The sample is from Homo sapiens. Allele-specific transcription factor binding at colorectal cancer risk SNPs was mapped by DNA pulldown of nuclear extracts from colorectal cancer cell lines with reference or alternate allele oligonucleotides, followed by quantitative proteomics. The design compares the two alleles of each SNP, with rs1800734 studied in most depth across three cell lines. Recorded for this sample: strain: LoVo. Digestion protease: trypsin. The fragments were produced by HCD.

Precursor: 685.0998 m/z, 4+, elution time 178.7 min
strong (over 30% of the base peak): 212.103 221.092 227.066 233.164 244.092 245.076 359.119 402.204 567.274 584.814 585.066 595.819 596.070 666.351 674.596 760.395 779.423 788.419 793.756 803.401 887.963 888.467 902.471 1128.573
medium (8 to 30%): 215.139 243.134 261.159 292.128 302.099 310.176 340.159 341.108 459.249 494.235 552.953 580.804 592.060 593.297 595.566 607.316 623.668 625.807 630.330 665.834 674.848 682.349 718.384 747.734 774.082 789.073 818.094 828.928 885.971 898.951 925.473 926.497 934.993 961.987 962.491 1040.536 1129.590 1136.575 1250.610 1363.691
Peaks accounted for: 310.176 y2 +YK, 567.274 y4 +EQ, 666.351 y5 +V, 803.401 y6 +H, 402.204 y6^2, 902.471 y7 +V, 1136.575 y9 +SF, 1250.610 y10 +N, 625.807 y10^2, 1363.691 y11 +I, 682.349 y11^2, 760.395 y13^2 +GV, 828.928 y14^2 +H, 552.953 y14^3, 934.993 y16^2 +VI, 623.668 y16^3, 779.423 y20^3, 926.497 y16-NH3^2, 302.099 internal GED, 340.159 internal PNQ, 494.235 internal HVEQ
Best match: (+43.01)-GGEDPNQKVIHGVINSFVHVEQYK
Confidence: highly likely, 90%
Runners-up: GGEDPNQK(+43.01)VIHGVINSFVHVEQYK, less likely, 10%
Error: +3.0 ppm | Bonds covered: 12 of 23 | Neutral mass: 2736.370 Da